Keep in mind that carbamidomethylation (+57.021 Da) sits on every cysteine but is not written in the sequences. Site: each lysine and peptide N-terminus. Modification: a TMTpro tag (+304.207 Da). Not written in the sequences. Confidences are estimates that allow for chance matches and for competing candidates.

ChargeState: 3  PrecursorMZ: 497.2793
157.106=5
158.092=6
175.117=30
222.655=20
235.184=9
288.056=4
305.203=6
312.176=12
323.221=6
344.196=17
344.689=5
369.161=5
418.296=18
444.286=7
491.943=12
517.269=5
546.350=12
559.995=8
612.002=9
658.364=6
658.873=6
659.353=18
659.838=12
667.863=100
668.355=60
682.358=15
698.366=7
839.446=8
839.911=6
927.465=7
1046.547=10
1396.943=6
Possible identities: {"LQQEQDLRR": "98%"}
Modified residues: only the fixed ones
Elemental formula: C56[13C]7H109N19[15N]2O20
Calculated monoisotopic mass: 1488.8333 Da
Precursor error: -11.6 ppm
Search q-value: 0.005
Ions assigned:
157.106=5 = y_1-H2O
158.092=6 = y_1-NH3
175.117=30 = y_1
222.655=20 = y_3²⁺
235.184=9 = ?
288.056=4 = ?
305.203=6 = ?
312.176=12 = ?
323.221=6 = ?
344.196=17 = y_5²⁺
344.689=5 = ?
369.161=5 = ?
418.296=18 = b_1
444.286=7 = ?
491.943=12 = ?
517.269=5 = ?
546.350=12 = b_2
559.995=8 = ?
612.002=9 = ?
658.364=6 = b_8²⁺
658.873=6 = ?
659.353=18 = ?
659.838=12 = ?
667.863=100 = ?
668.355=60 = ?
682.358=15 = ?
698.366=7 = ?
839.446=8 = ?
839.911=6 = ?
927.465=7 = y_7-NH3
1046.547=10 = b_6
1396.943=6 = ?

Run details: The study covers Homo sapiens and Bos taurus. The sample: strain: Expi293; material: cell line tryptic peptides; treatment: Tris quench. The proteins underwent trypsin digestion. Recorded with HCD fragmentation (instrument: Orbitrap Ascend).